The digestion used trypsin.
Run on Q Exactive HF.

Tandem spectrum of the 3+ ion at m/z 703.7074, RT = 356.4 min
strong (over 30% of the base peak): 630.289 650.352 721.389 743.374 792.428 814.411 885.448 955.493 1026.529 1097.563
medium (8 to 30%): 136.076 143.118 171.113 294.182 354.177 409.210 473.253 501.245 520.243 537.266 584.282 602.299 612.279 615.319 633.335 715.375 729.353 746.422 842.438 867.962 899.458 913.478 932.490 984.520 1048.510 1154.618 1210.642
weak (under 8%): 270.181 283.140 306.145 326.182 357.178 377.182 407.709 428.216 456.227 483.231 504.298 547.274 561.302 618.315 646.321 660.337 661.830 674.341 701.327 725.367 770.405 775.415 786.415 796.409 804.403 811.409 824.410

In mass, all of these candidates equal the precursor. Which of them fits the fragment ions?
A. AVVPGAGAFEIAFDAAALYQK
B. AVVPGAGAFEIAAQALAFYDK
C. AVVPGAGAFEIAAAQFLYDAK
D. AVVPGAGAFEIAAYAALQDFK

Answer: D
Matched b and y ion counts: 7 for A, 9 for B, 9 for C and 14 for D.

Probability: 0.99
Peaks accounted for:
mz,ion
294.182,y2 +FK
409.210,y3 +D
537.266,y4 +Q
650.352,y5 +L
721.389,y6 +A
792.428,y7 +A
955.493,y8 +Y
1026.529,y9 +A
1097.563,y10 +A
1210.642,y11 +I
171.113,b2 +AV
270.181,b3 +V
899.458,b10
1154.618,b13 +IAA
520.243,y4-NH3
633.335,y5-NH3
661.830,y12-NH3 2+
143.118,a2
283.140,int(PGAG)
306.145,int(AAY)
354.177,int(PGAGA)
357.178,int(LQD)
377.182,int(AAYA)
428.216,int(ALQD)
501.245,int(PGAGAF)
136.076,immonium Y